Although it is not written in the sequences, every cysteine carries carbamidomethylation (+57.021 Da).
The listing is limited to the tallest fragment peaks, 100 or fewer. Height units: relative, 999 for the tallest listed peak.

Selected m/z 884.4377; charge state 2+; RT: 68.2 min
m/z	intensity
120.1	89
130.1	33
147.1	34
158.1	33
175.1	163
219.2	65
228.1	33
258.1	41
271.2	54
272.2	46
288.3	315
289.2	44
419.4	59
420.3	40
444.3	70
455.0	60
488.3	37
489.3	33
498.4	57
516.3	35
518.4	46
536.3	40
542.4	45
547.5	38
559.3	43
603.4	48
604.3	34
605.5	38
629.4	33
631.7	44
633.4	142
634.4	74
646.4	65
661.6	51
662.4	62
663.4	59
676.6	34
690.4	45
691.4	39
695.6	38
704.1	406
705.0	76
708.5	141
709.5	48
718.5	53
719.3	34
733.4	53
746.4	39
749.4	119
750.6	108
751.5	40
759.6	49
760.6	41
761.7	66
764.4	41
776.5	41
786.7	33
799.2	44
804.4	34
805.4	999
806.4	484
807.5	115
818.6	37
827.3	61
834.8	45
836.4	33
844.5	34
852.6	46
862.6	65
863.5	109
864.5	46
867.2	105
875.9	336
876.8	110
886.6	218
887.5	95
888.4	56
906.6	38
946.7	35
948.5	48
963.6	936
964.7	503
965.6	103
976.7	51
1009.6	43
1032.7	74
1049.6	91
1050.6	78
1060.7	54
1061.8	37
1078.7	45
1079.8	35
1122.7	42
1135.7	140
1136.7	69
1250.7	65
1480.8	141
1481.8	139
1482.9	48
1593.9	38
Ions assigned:
120.1,F immonium
158.1,y1-NH3
175.1,y1
219.2,a2
271.2,y2-NH3
288.3,y2
488.3,y4
518.4,b4
542.4,y5-NH3
629.4,y6-NH3
633.4,b5
634.4,b5 iso1
646.4,y6
662.4,a6
690.4,b6
704.1,y13++
759.6,y7
805.4,b7
806.4,b7 iso1
862.6,b8
875.9,precursor-H2O++
906.6,y8
963.6,y9
964.7,y9 iso1
1009.6,b9
1060.7,y10-H2O
1061.8,y10-H2O iso1
1078.7,y10
1079.8,y10 iso1
1122.7,b10
1135.7,y11
1136.7,y11 iso1
1250.7,y12
1480.8,b14
1481.8,b14 iso1
1593.9,b15
Proposed sequence: VFDRDGN[Deamidated]GFISAAELR
ID confidence: 0.99
Competing matches: none
Precursor mass error: +1.2 ppm
Intensity explained: 61%
Bond coverage: 11 of 15
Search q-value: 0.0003
From protein: Calmodulin (TGME49_249240, A0A125YS29)
Position in protein: 92-107
Species: Toxoplasma gondii
Observed mass: 1766.861 Da
Order taken from the database: V1-D3, S11-A12, A13-E14

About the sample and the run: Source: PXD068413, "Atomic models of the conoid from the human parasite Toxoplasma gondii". Sample from Toxoplasma gondii. The peptides result from digestion with trypsin. Instrument | Orbitrap Eclipse. Fragment masses are of low resolution, good to about 0.5 m/z.